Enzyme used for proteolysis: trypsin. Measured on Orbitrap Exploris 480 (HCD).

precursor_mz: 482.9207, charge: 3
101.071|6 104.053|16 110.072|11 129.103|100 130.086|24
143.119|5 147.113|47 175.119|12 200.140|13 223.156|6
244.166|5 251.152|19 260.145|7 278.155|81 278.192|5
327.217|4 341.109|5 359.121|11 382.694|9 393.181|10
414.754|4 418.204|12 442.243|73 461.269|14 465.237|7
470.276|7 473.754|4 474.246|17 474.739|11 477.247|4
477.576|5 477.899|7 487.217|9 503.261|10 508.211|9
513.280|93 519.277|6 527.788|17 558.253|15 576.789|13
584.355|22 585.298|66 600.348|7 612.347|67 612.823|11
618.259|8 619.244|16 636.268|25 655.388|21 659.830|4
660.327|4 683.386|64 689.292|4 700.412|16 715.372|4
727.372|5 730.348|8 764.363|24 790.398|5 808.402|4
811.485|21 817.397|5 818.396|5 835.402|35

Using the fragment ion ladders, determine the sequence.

Neutral mass 1445.740 Da (precursor m/z 482.9207, 3+).

y series (read from the C-terminus; start 19.018, water plus a proton):
y1 147.113: +128.095 = K
y2 278.155: +131.042 = M
y3 393.181: +115.026 = D
y4 508.211: +115.030 = D
y5 636.268: +128.057 = Q
y6 764.363: +128.095 = K
y7 835.402: +71.039 = A
Last y ion to MH+: 611.35 = a gap, not read here

The b-ion series, read from the N-terminus, with a start of 1.007 (one proton):
b 327.217: +326.210 = a gap, not read here
b 442.243: +115.026 = D
b 513.280: +71.037 = A
b 612.347: +99.067 = V
b 683.386: +71.039 = A
b 811.485: +128.099 = K

Putting the steps together: {326.210}DAVAKQDDMK. This is not a full sequence.

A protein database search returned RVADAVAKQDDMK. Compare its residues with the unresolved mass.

Gap 326.210 -> RVA (326.207)
Peptide mass: 1445.730 Da (calculated).

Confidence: 0.99
Peaks accounted for: 129.103 y1-18, 513.280 b5, 278.155 y2, 442.243 b4, 612.347 b6, 585.298 b11^2, 683.386 b7, 147.113 y1, 835.402 y7, 636.268 y5, 764.363 y6, 130.086 y1-17, 584.355 a6, 655.388 a7, 811.485 b8, 527.788 b10^2, 104.053 immonium M, 619.244 y5-17, 461.269 b9-18^2, 576.789 b11-17^2, 200.140 internal AK, 418.204 y7^2, 359.121 internal QDD, 503.261 y9^2, 393.181 y3, 487.217 internal KQDD, 508.211 y4, 618.259 y5-18, 260.145 y2-18, 470.276 b9^2, 519.277 b10-17^2, 101.071 immonium Q, 817.397 y7-18, 327.217 b3, 477.247 precursor-17^3